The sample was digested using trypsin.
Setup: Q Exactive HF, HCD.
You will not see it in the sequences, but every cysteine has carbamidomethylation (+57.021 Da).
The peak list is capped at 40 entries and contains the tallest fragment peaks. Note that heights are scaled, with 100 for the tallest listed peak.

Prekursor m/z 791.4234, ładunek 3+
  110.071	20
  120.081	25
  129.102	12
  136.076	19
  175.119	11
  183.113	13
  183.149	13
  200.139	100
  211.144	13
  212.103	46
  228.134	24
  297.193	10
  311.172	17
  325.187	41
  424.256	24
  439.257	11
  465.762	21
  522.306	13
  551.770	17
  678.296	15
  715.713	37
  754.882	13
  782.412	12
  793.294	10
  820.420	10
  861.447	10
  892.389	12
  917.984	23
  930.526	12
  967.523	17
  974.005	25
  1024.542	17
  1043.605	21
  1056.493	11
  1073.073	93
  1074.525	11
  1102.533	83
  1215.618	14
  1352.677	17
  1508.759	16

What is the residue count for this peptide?
Its length is 20 residues.

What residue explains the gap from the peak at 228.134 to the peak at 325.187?
That is a gap of 97.053, so it matches proline (P) (residue mass 97.053).

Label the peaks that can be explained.
175.12 = y1 +R, 678.30 = y5, 892.39 = y7 +VD, 1102.53 = y9 +PI, 551.77 = y9++, 1215.62 = y10 +L, 1352.68 = y11 +H, 861.45 = y14++ +QQI, 917.98 = y15++ +L, 967.52 = y16++ +V, 1024.54 = y17++ +N, 1073.07 = y18++ +P, 715.71 = y18+++, 228.13 = b2 +NL, 325.19 = b3 +P, 200.14 = a2, 297.19 = a3, 183.15 = internal LP-CO, 211.14 = internal LP, 212.10 = internal PN, 311.17 = internal PNV, 424.26 = internal LPNV, 110.07 = imm. H

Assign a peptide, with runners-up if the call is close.
NLPNVLQQIHLPIVDQNTCR (secure)